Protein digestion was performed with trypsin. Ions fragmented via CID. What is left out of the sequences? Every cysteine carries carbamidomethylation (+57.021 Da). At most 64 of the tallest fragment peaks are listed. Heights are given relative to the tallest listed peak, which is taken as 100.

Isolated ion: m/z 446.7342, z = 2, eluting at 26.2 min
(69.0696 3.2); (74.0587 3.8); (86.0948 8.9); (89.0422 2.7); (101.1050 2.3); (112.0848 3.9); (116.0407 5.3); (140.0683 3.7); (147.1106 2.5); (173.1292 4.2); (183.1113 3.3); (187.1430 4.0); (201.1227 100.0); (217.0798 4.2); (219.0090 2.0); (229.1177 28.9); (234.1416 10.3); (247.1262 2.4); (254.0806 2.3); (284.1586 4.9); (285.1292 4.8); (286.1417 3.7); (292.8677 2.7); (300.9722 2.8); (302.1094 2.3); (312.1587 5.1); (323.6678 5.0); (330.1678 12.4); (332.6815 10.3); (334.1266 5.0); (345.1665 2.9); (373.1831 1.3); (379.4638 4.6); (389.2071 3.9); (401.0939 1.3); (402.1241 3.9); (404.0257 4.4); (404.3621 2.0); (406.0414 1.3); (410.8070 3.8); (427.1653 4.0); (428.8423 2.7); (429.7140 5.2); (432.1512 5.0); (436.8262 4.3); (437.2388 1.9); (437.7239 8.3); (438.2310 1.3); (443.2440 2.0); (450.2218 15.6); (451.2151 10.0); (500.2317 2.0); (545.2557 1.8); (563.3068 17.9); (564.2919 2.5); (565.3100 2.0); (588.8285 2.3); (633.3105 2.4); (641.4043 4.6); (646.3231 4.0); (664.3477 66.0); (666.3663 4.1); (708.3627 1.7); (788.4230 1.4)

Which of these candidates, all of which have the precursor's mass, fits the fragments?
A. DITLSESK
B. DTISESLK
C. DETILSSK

A, DITLSESK. The number of matched b and y ions is 9 for A, 4 for B and 2 for C.

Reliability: fairly high
Matched peaks:
imm(T)	74.0587
imm(L/I)	86.0948
y1+	147.1106
a2+	201.1227
internal-SE	217.0798
b2+	229.1177
y2+	234.1416
b3-H2O+	312.1587
y6-H2O++	323.6678
b3+	330.1678
y6++	332.6815
precursor-H2O++	437.7239
b4+	443.2440
y4+	450.2218
y5+	563.3068
y6+	664.3477